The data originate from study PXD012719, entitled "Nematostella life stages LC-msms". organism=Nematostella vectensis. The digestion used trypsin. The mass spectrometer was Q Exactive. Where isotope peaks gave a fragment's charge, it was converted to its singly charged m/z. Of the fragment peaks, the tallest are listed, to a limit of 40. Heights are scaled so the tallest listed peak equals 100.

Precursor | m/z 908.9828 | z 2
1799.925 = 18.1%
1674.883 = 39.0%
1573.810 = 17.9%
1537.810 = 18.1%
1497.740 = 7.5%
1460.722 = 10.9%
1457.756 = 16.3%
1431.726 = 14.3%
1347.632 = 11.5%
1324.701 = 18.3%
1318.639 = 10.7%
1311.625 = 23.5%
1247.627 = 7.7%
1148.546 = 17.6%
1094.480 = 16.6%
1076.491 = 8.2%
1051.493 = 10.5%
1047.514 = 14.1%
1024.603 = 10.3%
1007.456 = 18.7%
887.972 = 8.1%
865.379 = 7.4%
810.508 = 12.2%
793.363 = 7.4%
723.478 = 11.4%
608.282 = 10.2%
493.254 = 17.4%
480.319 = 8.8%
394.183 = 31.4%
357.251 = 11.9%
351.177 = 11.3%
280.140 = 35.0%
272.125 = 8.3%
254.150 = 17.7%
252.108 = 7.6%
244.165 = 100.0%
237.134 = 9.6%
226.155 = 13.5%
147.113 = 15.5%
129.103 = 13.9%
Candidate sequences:
#1 [Carbamyl]-VHNVDNADVSPVGLIPK 75%
Observed mass: 1815.951 Da
Annotated peaks:
1799.925 = 18.1% [none]
1674.883 = 39.0% [y16]
1573.810 = 17.9% [b15]
1537.810 = 18.1% [y15]
1497.740 = 7.5% [none]
1460.722 = 10.9% [b14]
1457.756 = 16.3% [none]
1431.726 = 14.3% [none]
1347.632 = 11.5% [b13]
1324.701 = 18.3% [y13]
1318.639 = 10.7% [none]
1311.625 = 23.5% [none]
1247.627 = 7.7% [none]
1148.546 = 17.6% [none]
1094.480 = 16.6% [b10]
1076.491 = 8.2% [b10-H2O]
1051.493 = 10.5% [none]
1047.514 = 14.1% [none]
1024.603 = 10.3% [y10]
1007.456 = 18.7% [b9]
887.972 = 8.1% [none]
865.379 = 7.4% [none]
810.508 = 12.2% [y8]
793.363 = 7.4% [b7]
723.478 = 11.4% [y7]
608.282 = 10.2% [b5]
493.254 = 17.4% [b4]
480.319 = 8.8% [int(PVGLI)]
394.183 = 31.4% [b3]
357.251 = 11.9% [y3]
351.177 = 11.3% [int(HNV)]
280.140 = 35.0% [b2]
272.125 = 8.3% [none]
254.150 = 17.7% [int(PVG)]
252.108 = 7.6% [int(HN)]
244.165 = 100.0% [y2]
237.134 = 9.6% [none]
226.155 = 13.5% [y2-H2O]
147.113 = 15.5% [y1]
129.103 = 13.9% [y1-H2O]